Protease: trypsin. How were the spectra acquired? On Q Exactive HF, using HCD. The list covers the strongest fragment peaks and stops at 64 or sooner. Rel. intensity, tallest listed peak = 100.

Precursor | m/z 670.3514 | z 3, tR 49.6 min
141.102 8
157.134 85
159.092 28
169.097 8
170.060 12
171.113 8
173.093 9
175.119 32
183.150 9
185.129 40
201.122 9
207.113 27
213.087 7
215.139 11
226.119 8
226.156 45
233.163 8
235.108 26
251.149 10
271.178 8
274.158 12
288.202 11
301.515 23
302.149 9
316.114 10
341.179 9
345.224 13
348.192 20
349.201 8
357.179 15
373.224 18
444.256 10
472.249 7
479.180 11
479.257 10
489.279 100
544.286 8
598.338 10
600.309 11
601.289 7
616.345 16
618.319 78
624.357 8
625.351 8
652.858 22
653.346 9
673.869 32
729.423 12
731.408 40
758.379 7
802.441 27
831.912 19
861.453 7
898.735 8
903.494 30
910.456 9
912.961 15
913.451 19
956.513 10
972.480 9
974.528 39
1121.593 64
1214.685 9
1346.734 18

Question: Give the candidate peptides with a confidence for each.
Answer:
- ALYAEDPKFATALEGSGLR (0.99)

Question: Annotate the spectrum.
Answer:
157.134,a2
171.113,internal GL
173.093,internal AT
175.119,y1
185.129,b2
207.113,internal YA-CO
213.087,internal DP
226.156,internal PK
235.108,internal YA
271.178,y2-NH3
288.202,y2
316.114,internal AED
345.224,y3
348.192,b3
373.224,internal PKF
472.249,y5-NH3
479.180,internal YAED
479.257,y10-NH3 2+
489.279,y5
600.309,y6-H2O
601.289,y6-NH3
616.345,y12-H2O 2+
618.319,y6
625.351,y12 2+
673.869,y13 2+
731.408,y7
802.441,y8
903.494,y9
912.961,y17 2+
956.513,y10-H2O
974.528,y10
1121.593,y11
1346.734,y13

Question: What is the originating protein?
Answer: DUF3040 domain-containing protein (OGH68_09160, A0ABY6I3S6), residues 17 to 35.

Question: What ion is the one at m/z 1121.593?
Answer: The ion at m/z 1121.593 is y11, corresponding to the last 11 residues (FATALEGSGLR), charge 1+.